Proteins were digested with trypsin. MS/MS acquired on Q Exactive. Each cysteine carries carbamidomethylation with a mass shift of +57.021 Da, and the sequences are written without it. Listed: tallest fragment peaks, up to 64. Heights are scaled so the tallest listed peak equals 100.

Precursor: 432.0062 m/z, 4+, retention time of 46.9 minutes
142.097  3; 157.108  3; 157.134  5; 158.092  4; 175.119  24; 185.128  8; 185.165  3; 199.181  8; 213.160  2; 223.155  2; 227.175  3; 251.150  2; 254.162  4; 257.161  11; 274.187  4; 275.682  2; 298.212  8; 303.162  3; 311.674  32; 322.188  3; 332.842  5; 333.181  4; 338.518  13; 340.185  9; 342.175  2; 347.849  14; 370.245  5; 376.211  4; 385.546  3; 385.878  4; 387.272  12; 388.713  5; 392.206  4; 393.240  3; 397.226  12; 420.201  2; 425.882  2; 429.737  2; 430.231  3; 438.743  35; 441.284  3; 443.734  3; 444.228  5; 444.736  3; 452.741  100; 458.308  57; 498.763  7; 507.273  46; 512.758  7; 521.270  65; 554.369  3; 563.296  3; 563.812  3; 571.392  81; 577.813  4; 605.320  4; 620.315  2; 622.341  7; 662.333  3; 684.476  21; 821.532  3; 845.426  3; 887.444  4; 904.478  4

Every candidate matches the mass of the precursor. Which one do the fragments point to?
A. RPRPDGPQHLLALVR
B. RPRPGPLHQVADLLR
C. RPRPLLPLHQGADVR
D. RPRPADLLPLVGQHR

Answer A: RPRPDGPQHLLALVR. b and y ions matched: 18 for A, 2 for B, 3 for C and 2 for D.

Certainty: almost certain, 99%
Assigned peaks: 157.11 = y1-H2O | 157.13 = int LA-CO | 158.09 = y1-NH3 | 175.12 = y1 | 185.13 = int LA | 185.17 = int LV-CO | 199.18 = int LL-CO | 213.16 = int LV | 223.16 = int HL-CO | 227.18 = int LL | 251.15 = int HL | 254.16 = b2 | 257.16 = y2-NH3 | 274.19 = y2 | 298.21 = int LLA | 303.16 = b5-NH3++ | 311.67 = b5++ | 340.19 = b6++ | 347.85 = b9+++ | 370.25 = y3-NH3 | 385.55 = b10+++ | 385.88 = b10+++ 13C | 387.27 = y3 | 388.71 = b7++ | 393.24 = b3-NH3 | 420.20 = int GPQH | 441.28 = y4-NH3 | 443.73 = b8-H2O++ | 444.23 = b8-NH3++ | 444.74 = b8-NH3++ 13C | 452.74 = b8++ | 458.31 = y4 | 512.76 = b9-NH3++ | 521.27 = b9++ | 554.37 = y5-NH3 | 571.39 = y5 | 577.81 = b10++ | 605.32 = b5-NH3 | 620.32 = int PRPDGP | 622.34 = b5 | 662.33 = b6-NH3 | 684.48 = y6 | 821.53 = y7 | 887.44 = b8-NH3 | 904.48 = b8